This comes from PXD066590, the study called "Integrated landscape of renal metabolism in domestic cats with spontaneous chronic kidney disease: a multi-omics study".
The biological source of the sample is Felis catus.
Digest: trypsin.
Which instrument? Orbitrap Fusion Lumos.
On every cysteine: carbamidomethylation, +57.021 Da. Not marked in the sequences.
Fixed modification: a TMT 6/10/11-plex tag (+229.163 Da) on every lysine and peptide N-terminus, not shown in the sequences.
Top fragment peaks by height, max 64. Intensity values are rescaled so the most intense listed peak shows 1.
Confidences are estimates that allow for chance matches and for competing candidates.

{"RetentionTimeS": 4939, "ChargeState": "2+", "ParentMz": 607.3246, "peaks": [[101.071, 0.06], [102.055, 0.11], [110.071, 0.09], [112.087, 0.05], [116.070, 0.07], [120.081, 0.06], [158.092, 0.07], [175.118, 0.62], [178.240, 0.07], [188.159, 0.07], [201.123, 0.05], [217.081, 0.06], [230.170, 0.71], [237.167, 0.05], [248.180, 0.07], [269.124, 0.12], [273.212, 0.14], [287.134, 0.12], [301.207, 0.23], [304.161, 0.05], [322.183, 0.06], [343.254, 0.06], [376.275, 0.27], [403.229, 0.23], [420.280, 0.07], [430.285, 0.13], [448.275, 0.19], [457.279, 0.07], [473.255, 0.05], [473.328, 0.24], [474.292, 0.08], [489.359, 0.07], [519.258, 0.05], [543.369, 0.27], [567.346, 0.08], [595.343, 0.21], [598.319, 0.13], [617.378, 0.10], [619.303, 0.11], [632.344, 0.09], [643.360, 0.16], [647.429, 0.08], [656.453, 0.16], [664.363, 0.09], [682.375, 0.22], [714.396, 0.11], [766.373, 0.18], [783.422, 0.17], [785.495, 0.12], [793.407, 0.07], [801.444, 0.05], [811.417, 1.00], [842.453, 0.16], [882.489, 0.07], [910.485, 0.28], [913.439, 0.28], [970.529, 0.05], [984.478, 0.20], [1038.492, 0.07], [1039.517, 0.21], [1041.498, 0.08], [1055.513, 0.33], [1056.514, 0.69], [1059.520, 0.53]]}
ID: AFFSEVER - 0.99
Mods: only the fixed ones
Calculated monoisotopic mass: 1212.6342 Da
Precursor mass error: +0.4 ppm
Intensity explained: 54%
Cleavages seen: 7 of 7
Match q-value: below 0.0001
Species: Felis catus
Peaks accounted for: 102.06 (imm(E)), 112.09 (imm(R-NH3)), 120.08 (imm(F)), 158.09 (y1-NH3), 175.12 (y1), 217.08 (internal SE), 230.17 (tag ion), 273.21 (a1), 287.13 (y2-NH3), 301.21 (b1), 304.16 (y2), 403.23 (y3), 420.28 (a2), 448.28 (b2), 567.35 (a3), 595.34 (b3), 598.32 (p-H2O²⁺), 619.30 (y5), 664.36 (b4-H2O), 682.38 (b4), 766.37 (y6), 783.42 (a5), 793.41 (b5-H2O), 811.42 (b5), 882.49 (a6), 910.49 (b6), 913.44 (y7), 1039.52 (b7)